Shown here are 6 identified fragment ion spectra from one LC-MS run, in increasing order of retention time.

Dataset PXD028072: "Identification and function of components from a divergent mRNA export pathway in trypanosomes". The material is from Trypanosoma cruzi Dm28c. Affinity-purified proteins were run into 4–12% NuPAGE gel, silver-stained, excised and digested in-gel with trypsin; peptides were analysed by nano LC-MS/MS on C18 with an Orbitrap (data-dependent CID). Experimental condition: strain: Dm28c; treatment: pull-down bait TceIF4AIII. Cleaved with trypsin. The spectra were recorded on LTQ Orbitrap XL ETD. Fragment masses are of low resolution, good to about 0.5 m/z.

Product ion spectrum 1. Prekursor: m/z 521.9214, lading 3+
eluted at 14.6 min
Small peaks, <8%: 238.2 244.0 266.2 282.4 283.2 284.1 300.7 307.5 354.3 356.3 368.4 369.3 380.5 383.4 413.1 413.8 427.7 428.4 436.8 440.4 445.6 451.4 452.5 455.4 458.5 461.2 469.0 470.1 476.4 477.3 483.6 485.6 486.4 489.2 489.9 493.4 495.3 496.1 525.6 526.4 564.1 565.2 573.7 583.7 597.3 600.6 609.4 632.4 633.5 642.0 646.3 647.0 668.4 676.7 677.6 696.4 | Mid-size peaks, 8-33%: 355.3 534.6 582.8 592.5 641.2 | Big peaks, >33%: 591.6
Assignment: [Gln->pyro-Glu]-QTAVNENSHNPNKK
Confidence: confident, 99%
Modified residues: cyclisation to pyroglutamate on the N-terminus
Source protein: 40S ribosomal protein S11 (TCDM_13980, V5BHG4)
Protein's organism: Trypanosoma cruzi
Residues whose order the peaks leave open: Q1-T2, N7-N10, P11-K14
What each peak is: 486.4 -> y4; 470.1 -> y8(2+); 534.6 -> y9(2+); 591.6 -> y10(2+); 641.2 -> y11(2+); 676.7 -> y12(2+); 284.1 -> b3; 383.4 -> b4; 355.3 -> a4; 582.8 -> y10-H2O(2+) or y10-NH3(2+)

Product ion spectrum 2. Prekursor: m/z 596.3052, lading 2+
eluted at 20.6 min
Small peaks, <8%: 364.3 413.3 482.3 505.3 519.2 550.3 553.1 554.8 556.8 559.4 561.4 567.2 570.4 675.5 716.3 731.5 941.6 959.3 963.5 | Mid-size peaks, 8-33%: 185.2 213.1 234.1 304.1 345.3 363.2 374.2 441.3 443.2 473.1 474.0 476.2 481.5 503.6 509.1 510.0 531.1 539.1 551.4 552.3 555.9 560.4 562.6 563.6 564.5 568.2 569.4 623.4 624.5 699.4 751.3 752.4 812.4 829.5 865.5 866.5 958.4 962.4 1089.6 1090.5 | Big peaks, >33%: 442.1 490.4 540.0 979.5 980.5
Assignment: IVNNQM[Oxidation]IESK
Confidence: confident, 99%
Modified residues: oxidation on M6
Source protein: 60S ribosomal protein L7 (TCDM_01378, V5DR72)
Protein's organism: Trypanosoma cruzi
Residues whose order the peaks leave open: S9-K10
What each peak is: 234.1 -> y2; 363.2 -> y3; 476.2 -> y4; 623.4 -> y5; 751.3 -> y6; 865.5 -> y7; 979.5 -> y8; 490.4 -> y8(2+); 540.0 -> y9(2+); 213.1 -> b2; 441.3 -> b4; 569.4 -> b5; 716.3 -> b6; 829.5 -> b7; 958.4 -> b8; 552.3 -> b5-NH3; 699.4 -> b6-NH3; 812.4 -> b7-NH3; 941.6 -> b8-NH3; 185.2 -> a2; 413.3 -> a4; 364.3 -> y3 M+1; 570.4 -> b5 M+1; 624.5 -> y5 M+1; 752.4 -> y6 M+1; 866.5 -> y7 M+1; 959.3 -> b8 M+1; 980.5 -> y8 M+1

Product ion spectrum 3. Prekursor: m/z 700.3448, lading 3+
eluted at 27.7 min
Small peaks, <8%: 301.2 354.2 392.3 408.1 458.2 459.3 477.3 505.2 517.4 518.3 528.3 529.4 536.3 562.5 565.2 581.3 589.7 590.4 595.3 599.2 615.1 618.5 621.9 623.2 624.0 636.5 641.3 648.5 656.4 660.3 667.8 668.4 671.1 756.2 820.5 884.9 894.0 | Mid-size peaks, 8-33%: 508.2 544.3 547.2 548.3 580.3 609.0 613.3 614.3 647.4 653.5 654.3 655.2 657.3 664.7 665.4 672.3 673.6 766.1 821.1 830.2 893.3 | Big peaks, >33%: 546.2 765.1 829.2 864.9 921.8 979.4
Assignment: AADGGAQEANTVVGSASGRPQR
Confidence: probable, 90%
Modified residues: none
Residues whose order the peaks leave open: E8-S17, G18-R22
What each peak is: 613.3 -> y5; 765.1 -> y15(2+); 829.2 -> y16(2+); 864.9 -> y17(2+); 893.3 -> y18(2+); 921.8 -> y19(2+); 979.4 -> y20(2+); 354.2 -> b5-H2O; 672.3 -> a8; 664.7 -> b15(2+) or y13(2+); 614.3 -> y5 M+1

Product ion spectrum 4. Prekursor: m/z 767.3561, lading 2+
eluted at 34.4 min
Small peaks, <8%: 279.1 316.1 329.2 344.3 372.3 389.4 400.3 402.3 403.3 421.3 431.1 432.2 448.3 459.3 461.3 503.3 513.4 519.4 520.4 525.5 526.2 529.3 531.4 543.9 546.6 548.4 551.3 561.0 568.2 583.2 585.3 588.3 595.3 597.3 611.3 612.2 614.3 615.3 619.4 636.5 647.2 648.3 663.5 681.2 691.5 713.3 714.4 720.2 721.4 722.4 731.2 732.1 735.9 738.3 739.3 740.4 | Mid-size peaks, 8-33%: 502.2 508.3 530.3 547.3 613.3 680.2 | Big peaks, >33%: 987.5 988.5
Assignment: FADNVPSAEETEPK
Confidence: probable, 90%
Modified residues: none
Source protein: serine--tRNA ligase (TCDM_00585, V5DSV1)
Protein's organism: Trypanosoma cruzi
Residues whose order the peaks leave open: F1-N4, P6-S7, A8-K14
What each peak is: 987.5 -> y9; 448.3 -> b4; 547.3 -> b5; 731.2 -> b7; 585.3 -> y5-H2O; 316.1 -> b3-H2O; 431.1 -> b4-NH3; 529.3 -> b5-H2O; 530.3 -> b5-NH3; 713.3 -> b7-H2O; 531.4 -> b5-NH3 M+1; 548.4 -> b5 M+1; 988.5 -> y9 M+1

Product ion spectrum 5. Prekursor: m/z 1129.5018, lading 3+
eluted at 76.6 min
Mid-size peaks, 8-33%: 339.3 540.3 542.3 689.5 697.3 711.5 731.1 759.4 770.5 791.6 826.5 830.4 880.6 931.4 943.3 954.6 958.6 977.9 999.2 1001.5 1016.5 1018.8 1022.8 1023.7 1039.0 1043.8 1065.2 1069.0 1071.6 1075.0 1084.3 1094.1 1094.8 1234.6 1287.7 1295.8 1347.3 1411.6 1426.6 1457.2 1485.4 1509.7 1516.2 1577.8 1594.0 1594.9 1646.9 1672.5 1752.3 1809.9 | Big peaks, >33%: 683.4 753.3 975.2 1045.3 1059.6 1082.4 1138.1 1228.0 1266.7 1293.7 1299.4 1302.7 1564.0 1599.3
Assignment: AAITADQIAEEADFFSFGTNDLTQM[Oxidation]GC[Carbamidomethyl]GFSR
Confidence: probable, 90%
Modified residues: oxidation on M25 and carbamidomethylation on C27
Residues whose order the peaks leave open: A1-A9, E10-F15, S16-G18, T19-N20, D21-L22, G26-R31
What each peak is: 683.4 -> y6; 830.4 -> y7; 958.6 -> y8; 1059.6 -> y9; 1287.7 -> y11; 1266.7 -> y22(2+); 1594.0 -> b15; 943.3 -> b18(2+); 339.3 -> b4-H2O; 1809.9 -> b17-H2O; 1594.9 -> b15 M+1

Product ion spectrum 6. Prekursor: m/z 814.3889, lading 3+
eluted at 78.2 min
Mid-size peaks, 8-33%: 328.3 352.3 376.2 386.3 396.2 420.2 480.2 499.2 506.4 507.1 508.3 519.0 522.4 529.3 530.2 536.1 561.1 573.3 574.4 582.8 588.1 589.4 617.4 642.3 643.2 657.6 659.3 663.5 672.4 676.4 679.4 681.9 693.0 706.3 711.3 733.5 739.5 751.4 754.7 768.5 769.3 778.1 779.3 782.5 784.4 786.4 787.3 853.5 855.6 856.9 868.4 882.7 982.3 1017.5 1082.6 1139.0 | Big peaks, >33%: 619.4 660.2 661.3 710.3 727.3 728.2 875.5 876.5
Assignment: DVEQFYATQIEELPANIADQF
Confidence: probable, 90%
Modified residues: none
Source protein: Probable eukaryotic initiation factor 4A (TCDM_08391, V5ASE8)
Protein's organism: Trypanosoma cruzi
Residues whose order the peaks leave open: D1-F5, T8-Q9, I10-E12, P14-I17, A18-Q20
What each peak is: 480.2 -> y4; 875.5 -> y8; 619.4 -> b5; 782.5 -> b6; 853.5 -> b7; 1082.6 -> b9; 727.3 -> b12(2+); 1139.0 -> b20(2+); 876.5 -> y8 M+1